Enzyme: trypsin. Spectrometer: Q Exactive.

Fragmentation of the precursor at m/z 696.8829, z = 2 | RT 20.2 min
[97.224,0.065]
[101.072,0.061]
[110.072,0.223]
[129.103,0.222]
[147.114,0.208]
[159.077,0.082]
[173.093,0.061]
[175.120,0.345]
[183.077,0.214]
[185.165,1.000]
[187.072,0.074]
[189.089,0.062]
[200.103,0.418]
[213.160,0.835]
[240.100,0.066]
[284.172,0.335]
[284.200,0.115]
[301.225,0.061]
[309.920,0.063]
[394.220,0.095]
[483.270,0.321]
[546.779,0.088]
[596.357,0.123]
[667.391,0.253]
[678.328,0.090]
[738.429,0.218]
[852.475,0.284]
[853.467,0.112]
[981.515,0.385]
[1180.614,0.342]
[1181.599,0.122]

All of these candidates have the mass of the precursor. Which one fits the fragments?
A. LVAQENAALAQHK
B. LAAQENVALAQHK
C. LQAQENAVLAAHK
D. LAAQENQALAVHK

A fits best. Matching b and y ions: 11 for A, 5 for B, 2 for C and 2 for D.

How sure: 0.99
Peak labels: a2 at 185.165, b2 at 213.160, AQ internal at 200.103, y9 at 981.515, y11 at 1180.614, y2 at 284.172, y4 at 483.270, y8 at 852.475, y6 at 667.391, Imm-H at 110.072, y1-H2O at 129.103, y7 at 738.429, y1 at 147.114, y5 at 596.357, b3 at 284.200, y3-H2O at 394.220, y10-NH3++ at 546.779, Imm-Q at 101.072